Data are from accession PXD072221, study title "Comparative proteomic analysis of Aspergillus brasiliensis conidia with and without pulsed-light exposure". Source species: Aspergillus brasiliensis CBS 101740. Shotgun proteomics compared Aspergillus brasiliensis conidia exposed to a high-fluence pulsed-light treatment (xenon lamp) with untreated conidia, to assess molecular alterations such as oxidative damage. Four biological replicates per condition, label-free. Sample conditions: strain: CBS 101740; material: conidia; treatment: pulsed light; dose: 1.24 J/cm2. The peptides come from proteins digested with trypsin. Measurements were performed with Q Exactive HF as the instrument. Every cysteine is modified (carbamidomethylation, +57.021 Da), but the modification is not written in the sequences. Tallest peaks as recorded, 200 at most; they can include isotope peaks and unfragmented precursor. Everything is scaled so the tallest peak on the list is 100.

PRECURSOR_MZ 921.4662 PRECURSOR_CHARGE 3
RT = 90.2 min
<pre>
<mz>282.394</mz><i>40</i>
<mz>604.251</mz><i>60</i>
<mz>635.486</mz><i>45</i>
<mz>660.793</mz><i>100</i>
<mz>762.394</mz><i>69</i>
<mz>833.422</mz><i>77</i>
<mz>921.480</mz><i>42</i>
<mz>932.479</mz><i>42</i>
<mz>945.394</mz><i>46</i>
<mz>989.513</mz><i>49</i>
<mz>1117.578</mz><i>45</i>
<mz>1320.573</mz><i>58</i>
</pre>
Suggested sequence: M[Oxidation]HTTTEEVFDIIIVGAGVAGCVLASR (prob. 0.90)
Modified residues: oxidation on M1
Elemental formula: C119H196N32O39S2
Precursor error: -0.4 ppm
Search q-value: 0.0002
From protein: Glucose-methanol-choline oxidoreductase N-terminal domain-containing protein (ASPBRDRAFT_134278, A0A1L9U9G4)
Order taken from the database: M1-V8, F9-D10, I12-V14, G15-A16, G20-R26
Fragment matches:
604.251 b10(2+)
660.793 b11(2+)
762.394 y7
833.422 y8
932.479 y9
945.394 b8
989.513 y10
1117.578 y12
1320.573 b11